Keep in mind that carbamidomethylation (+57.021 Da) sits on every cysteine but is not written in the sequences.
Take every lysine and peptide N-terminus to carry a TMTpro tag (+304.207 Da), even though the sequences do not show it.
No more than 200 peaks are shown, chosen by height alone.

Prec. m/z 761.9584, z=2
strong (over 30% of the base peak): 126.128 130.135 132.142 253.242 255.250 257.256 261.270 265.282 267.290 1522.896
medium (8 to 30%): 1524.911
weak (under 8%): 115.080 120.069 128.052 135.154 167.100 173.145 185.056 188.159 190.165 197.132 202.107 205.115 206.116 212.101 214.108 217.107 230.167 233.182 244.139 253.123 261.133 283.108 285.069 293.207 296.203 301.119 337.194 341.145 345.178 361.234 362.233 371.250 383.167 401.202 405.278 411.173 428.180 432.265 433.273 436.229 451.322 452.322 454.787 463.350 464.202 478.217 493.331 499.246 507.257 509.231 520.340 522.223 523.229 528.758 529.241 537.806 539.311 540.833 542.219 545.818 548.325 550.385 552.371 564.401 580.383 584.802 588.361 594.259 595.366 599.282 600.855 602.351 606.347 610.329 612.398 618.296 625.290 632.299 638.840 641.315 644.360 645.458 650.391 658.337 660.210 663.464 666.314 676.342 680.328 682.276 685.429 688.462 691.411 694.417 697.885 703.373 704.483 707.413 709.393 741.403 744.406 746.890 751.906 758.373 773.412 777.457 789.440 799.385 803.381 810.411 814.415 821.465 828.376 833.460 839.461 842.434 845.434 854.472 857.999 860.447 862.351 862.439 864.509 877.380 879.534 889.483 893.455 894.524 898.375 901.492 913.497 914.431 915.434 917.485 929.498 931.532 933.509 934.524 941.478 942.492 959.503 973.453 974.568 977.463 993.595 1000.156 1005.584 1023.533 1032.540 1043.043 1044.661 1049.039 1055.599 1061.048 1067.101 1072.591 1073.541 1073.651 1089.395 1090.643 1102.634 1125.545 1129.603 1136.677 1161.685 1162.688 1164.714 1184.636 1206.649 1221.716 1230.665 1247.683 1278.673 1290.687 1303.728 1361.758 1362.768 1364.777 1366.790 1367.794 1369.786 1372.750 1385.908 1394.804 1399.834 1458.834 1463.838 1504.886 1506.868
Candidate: GAPNESVLK - 90%
PTMs: only the fixed ones
Chemical formula: C55[13C]14H117N13[15N]4O20
Calculated mass: 1521.9012 Da
Explained intensity: 23%
Stretches of unproven order: none
Peak identities: 126.128 = tag reporter, 130.135 = tag reporter, 132.142 = tag reporter, 135.154 = tag reporter, 362.233 = b1, 405.278 = a2, 433.273 = b2, 451.322 = y1, 452.322 = y1 isotope, 545.818 = y7++, 564.401 = y2, 644.360 = b4, 645.458 = y3-H2O, 663.464 = y3, 773.412 = b5, 842.434 = b6-H2O, 860.447 = b6, 879.534 = y5, 942.492 = b7-NH3, 959.503 = b7, 993.595 = y6, 1072.591 = b8, 1090.643 = y7, 1161.685 = y8, 1162.688 = y8 isotope

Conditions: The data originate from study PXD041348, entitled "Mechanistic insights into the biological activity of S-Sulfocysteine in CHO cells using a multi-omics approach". The material is from Cricetulus griseus. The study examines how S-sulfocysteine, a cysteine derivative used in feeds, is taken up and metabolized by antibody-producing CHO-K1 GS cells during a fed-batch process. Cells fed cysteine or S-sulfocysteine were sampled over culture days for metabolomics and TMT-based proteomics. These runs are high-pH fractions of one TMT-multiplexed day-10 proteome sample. Proteins were subjected to digestion with trypsin. Tandem mass spectra were obtained on timsTOF Pro.